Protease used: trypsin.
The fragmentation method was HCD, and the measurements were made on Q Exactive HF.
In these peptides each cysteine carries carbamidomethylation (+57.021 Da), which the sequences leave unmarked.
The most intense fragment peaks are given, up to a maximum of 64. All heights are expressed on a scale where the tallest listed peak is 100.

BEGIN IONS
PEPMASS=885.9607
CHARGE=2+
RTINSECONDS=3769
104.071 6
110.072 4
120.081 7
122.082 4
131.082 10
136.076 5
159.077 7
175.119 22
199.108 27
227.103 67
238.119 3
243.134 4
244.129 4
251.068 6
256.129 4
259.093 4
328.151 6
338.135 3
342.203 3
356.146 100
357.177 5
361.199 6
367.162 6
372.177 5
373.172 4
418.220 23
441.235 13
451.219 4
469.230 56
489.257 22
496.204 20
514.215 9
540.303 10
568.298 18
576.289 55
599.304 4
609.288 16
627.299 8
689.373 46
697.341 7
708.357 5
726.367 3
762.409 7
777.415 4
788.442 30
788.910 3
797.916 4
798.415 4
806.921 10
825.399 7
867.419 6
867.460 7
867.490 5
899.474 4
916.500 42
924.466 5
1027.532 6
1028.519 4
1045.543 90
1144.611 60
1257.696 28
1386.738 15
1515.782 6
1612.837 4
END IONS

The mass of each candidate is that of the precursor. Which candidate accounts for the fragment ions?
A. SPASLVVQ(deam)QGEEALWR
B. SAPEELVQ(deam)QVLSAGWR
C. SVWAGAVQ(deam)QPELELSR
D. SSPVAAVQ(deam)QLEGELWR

B (SAPEELVQ(deam)QVLSAGWR).

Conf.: 99%
Explained peaks: 356.146: internal-PEE; 1045.543: y9; 227.103: internal-PE; 1144.611: y10; 469.230: internal-PEEL; 576.289: y5; 689.373: y6; 916.500: y8; 788.442: y7; 1257.696: y11; 199.108: internal-PE-CO; 418.220: y3; 489.257: y4; 175.119: y1; 496.204: b5-H2O; 568.298: internal-PEELV; 609.288: b6-H2O; 1386.738: y12; 806.921: y14++; 131.082: a2; 514.215: b5; 627.299: b6; 697.341: internal-PEELVQ(deam); 159.077: b2; 1515.782: y13; 1027.532: y9-H2O; 367.162: b4-H2O; 361.199: y2; 357.177: internal-VQ(deam)Q; 708.357: b7-H2O; 372.177: internal-EEL; 243.134: internal-EL; 599.304: a6; 259.093: internal-EE; 798.415: y14-NH3++; 1028.519: y9-NH3; 256.129: b3; 797.916: y14-H2O++; 1612.837: y14; 899.474: y8-NH3; 342.203: internal-ELV; 726.367: b7; 238.119: b3-H2O; 338.135: internal-PEE-H2O